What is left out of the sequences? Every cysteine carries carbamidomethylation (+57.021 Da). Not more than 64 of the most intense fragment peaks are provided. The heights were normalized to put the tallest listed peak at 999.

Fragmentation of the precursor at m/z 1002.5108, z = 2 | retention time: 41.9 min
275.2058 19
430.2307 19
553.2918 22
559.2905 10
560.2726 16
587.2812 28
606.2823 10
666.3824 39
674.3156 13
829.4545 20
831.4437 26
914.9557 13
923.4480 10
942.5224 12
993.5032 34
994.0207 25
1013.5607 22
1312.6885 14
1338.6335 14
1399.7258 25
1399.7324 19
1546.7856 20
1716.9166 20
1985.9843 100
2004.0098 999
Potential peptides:
#1 GTEGLFSNGQAIYLYDKK: secure
Modifications: none
Theoretical neutral mass: 2003.0000 Da
Error: +3.5 ppm
Intensity explained: 85%
Bond coverage: 10 of 17
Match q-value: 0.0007
Stretches of unproven order: G1-E3, G4-L5, N8-Q10, Y15-D16
Explained peaks: 2004.0098 (precursor), 666.3824 (y5), 993.5032 (precursor-H2O(2+)), 587.2812 (b6-H2O), 1399.7258 (y12), 553.2918 (y4), 1013.5607 (y8), 1546.7856 (y13), 829.4545 (y6), 1716.9166 (y15), 275.2058 (y2), 1338.6335 (b13), 1312.6885 (y11), 674.3156 (b7-H2O), 914.9557 (y16-NH3(2+)), 942.5224 (y7)

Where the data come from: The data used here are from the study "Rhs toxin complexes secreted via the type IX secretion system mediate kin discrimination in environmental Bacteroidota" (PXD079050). The sample was sourced from Chryseobacterium nematophagum. Recorded for this sample: material: culture supernatant (secreted proteins); genotype: wild type; time: overnight culture; extract: TCA precipitation. Protease used: trypsin. Spectra were acquired on timsTOF HT.